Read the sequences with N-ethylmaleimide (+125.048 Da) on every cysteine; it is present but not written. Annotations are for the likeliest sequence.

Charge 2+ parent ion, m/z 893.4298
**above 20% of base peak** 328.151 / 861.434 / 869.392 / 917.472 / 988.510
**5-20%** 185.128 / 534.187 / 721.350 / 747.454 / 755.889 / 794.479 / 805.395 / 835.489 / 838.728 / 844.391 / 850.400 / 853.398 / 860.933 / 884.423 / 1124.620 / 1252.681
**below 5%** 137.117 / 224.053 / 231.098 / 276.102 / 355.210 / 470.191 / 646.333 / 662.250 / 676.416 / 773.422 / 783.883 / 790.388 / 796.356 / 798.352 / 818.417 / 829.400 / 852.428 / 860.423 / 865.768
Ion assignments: 185.13 y1+ | 721.35 y6+ | 917.47 y8+ | 988.51 y9+ | 1124.62 y10+ | 1252.68 y11+ | 755.89 y13++ | 829.40 y14++ | 276.10 b3+ | 534.19 b5+ | 662.25 b6+ | 798.35 b7+ | 869.39 b8+ | 470.19 b5-CH4SO+ | 805.40 b8-CH4SO+ | 861.43 p-CH4SO++ | 884.42 p-H2O++
Peptide matches:
  GAM[+15.9949]EEQK[+8.0142]APVGTNYTR[+10.0083] (99%)
Monoisotopic mass: 1784.8482 Da; Mass error: -1.8 ppm; Bond coverage: 8 of 15; Neutral mass: 1784.845 Da

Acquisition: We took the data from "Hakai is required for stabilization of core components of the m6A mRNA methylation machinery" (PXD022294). The sample was taken from Drosophila melanogaster. Conditions of this sample: strain: S2R+; material: cells; silac mix: Hakai knockdown (heavy) vs lacZ control knockdown (light), forward. Digestion protease: trypsin. Acquisition: HCD on Q Exactive Plus.